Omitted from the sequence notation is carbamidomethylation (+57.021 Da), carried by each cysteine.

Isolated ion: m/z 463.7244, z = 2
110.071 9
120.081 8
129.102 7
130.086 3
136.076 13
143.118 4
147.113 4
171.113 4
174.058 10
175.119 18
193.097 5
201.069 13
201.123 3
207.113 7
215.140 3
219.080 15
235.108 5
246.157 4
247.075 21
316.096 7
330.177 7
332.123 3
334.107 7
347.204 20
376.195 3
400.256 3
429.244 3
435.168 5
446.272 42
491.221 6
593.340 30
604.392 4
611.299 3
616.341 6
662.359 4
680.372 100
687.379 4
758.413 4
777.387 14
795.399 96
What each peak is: y1 175.119, y2 246.157, y3 347.204, y4 446.272, y5 593.340, y6 680.372, y7 795.399, b2 247.075, b3 334.107, y3-NH3 330.177, y4-NH3 429.244, y6-H2O 662.359, y7-H2O 777.387, b3-H2O 316.096, a2 219.080, internal-VT 201.123, internal-SF-CO 207.113, internal-SF 235.108, imm. F 120.081
Match: MDSFVTAR
Match probability: 99%
PTMs: none | Theoretical neutral mass: 925.4328 Da | Matched intensity: 78% | Backbone bonds with an ion: 7 of 7 | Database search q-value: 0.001

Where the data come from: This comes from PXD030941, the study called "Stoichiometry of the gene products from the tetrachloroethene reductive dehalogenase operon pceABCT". Enzyme used for proteolysis: trypsin. Analysis was carried out on Orbitrap Exploris 480.